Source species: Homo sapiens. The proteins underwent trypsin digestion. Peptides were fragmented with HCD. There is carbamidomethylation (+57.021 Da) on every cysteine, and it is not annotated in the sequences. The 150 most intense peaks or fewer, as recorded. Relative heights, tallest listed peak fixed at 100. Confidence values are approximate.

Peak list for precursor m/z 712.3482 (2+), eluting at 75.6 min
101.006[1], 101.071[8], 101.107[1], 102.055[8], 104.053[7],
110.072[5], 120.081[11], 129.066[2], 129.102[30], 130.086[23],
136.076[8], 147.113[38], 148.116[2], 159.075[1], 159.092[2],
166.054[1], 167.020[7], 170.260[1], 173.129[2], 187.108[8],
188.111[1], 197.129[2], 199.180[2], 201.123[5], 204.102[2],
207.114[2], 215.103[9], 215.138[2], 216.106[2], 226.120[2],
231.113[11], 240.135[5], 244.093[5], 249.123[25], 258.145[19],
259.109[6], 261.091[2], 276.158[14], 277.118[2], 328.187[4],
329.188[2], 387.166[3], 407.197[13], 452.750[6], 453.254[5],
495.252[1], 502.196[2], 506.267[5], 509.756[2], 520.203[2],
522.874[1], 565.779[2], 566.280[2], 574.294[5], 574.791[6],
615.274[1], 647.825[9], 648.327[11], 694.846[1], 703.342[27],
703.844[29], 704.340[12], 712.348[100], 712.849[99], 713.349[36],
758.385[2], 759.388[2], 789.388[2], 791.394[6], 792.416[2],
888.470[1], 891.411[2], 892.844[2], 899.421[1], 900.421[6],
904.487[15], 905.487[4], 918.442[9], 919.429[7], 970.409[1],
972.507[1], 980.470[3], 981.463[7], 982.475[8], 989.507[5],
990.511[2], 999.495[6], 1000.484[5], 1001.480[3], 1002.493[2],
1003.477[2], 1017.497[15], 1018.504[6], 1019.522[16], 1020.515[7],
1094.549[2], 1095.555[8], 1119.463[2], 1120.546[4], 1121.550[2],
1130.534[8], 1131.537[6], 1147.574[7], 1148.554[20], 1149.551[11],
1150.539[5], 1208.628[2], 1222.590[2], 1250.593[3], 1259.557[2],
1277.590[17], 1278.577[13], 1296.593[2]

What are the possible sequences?
EFQDLREVMEK
Chance of being right: 99%
Alternatives: none in contention

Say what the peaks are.
| m/z | ion |
|---|---|
| 147.11 | y1 |
| 276.16 | y2 |
| 407.20 | y3 |
| 506.27 | y4 |
| 791.39 | y6 |
| 904.49 | y7 |
| 452.75 | y7^2 |
| 1019.52 | y8 |
| 1147.57 | y9 |
| 574.29 | y9^2 |
| 647.83 | y10^2 |
| 277.12 | b2 |
| 520.20 | b4 |
| 789.39 | b6 |
| 918.44 | b7 |
| 1017.50 | b8 |
| 1148.55 | b9 |
| 1277.59 | b10 |
| 129.10 | y1-H2O |
| 130.09 | y1-NH3 |
| 258.15 | y2-H2O |
| 259.11 | b2-H2O |
| 387.17 | b3-H2O |
| 502.20 | b4-H2O |
| 615.27 | b5-H2O |
| 900.42 | b7-H2O |
| 999.50 | b8-H2O |
| 1000.48 | b8-NH3 |
| 1130.53 | b9-H2O |
| 565.78 | b9-H2O^2 |
| 1259.56 | b10-H2O |
| 102.06 | a1 |
| 249.12 | a2 |
| 989.51 | a8 |
| 1120.55 | a9 |
| 703.34 | prec-H2O^2 |
| 703.84 | prec-NH3^2 |
| 712.35 | prec^2 |
| 244.09 | QD internal |
| 261.09 | ME internal |
| 101.07 | immonium Q |
| 101.11 | immonium K |
| 104.05 | immonium M |
| 120.08 | immonium F |
| 148.12 | y1+i |
| 453.25 | y7^2+i |
| 566.28 | b9-H2O^2+i |
| 574.79 | y9^2+i |
| 648.33 | y10^2+i |
| 704.34 | prec-NH3^2+i |
| 712.85 | prec^2+i |
| 713.35 | prec^2+2i |
| 905.49 | y7+i |
| 990.51 | a8+i |
| 1001.48 | b8-NH3+i |
| 1018.50 | b8+i |
| 1121.55 | a9+i |
| 1131.54 | b9-H2O+i |
| 1149.55 | b9+i |

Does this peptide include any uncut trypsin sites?
After R6; 1 in total.

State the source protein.
mRNA export factor GLE1 (GLE1, Q53GS7), residues 183 to 193.

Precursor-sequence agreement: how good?
The m/z calculates to 712.3479, so the error is +0.4 ppm.